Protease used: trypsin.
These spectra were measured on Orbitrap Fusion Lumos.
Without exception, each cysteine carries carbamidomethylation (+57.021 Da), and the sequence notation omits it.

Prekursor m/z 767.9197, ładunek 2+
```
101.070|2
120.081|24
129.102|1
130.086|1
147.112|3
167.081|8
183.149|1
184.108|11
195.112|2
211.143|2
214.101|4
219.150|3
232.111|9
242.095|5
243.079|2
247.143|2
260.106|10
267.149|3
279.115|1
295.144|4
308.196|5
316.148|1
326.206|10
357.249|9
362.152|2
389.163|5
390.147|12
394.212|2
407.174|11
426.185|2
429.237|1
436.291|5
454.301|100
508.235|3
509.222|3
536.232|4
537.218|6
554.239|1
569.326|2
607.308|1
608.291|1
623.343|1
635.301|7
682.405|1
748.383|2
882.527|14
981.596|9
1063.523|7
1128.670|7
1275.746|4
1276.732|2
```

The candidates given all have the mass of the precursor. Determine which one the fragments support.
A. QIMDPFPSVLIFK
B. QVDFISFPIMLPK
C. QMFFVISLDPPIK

Selected: C, QMFFVISLDPPIK.

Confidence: 0.99
Ion assignments:
y4 454.301
imm(F) 120.081
y8 882.527
b3-NH3 390.147
b3 407.174
b2 260.106
a2 232.111
y9 981.596
y3 357.249
b5-H2O 635.301
y10 1128.670
b9-H2O 1063.523
b4-NH3 537.218
y4-H2O 436.291
b2-H2O 242.095
internal PPI 308.196
b3-H2O 389.163
b4-H2O 536.232
internal FF 295.144
y11 1275.746
internal FF-CO 267.149
internal FV-CO 219.150
y1 147.112
internal FFV 394.212
b2-NH3 243.079
y5 569.326
b6-H2O 748.383
a1 101.070
internal FV 247.143
internal MFF 426.185
internal PP 195.112
internal PI 211.143
internal MF 279.115
b4 554.239
y6 682.405
internal PI-CO 183.149
y1-H2O 129.102
y1-NH3 130.086
internal SLD 316.148
internal ISLD 429.237